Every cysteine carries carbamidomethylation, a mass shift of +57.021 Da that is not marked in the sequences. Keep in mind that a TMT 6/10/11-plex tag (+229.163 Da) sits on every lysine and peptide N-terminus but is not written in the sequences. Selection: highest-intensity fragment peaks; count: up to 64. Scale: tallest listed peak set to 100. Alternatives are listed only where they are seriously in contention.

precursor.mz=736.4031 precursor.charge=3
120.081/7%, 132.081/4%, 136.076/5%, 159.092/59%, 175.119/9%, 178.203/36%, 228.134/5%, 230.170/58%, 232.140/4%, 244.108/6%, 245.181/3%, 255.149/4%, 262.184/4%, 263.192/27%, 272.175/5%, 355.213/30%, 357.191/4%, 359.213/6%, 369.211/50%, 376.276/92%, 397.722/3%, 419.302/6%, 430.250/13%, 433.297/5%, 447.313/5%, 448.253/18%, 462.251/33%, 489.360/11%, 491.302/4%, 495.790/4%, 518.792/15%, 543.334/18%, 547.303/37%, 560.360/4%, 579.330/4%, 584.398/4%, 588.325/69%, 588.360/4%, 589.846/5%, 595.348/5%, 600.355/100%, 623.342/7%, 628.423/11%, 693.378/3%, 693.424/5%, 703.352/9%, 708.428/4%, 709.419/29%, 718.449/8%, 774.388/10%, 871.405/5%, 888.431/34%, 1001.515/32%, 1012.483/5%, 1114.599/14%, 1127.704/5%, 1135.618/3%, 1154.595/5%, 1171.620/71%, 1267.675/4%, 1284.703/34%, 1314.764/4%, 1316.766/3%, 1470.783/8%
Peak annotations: y1 (175.119), y2 (232.140), y5 (588.325), y6 (703.352), y7 (774.388), y8 (888.431), y9 (1001.515), y10 (1114.599), y11 (1171.620), y12 (1284.703), y13 (1470.783), b1 (359.213), b2 (430.250), b3 (543.334), b4 (600.355), b5(2+) (369.211), b6(2+) (462.251), b7(2+) (518.792), b8(2+) (547.303), y8-NH3 (871.405), y11-NH3 (1154.595), y12-NH3 (1267.675), LN internal (228.134), GW internal (244.108), WLG internal (357.191), W immonium (159.092), whole tag (230.170)
Candidate: EALGHWLGLLNADGWIGR [firm]
Chemical formula: C99[13C]4H156N27[15N]O26 | Precursor error: +1.1 ppm | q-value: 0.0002 | Taxon: Mus musculus | Precursor neutral mass: 2206.187 Da

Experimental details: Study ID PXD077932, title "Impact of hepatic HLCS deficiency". The sample originates from Mus musculus. Protease: trypsin. The instrument was Orbitrap Fusion Lumos, and the fragmentation method was HCD.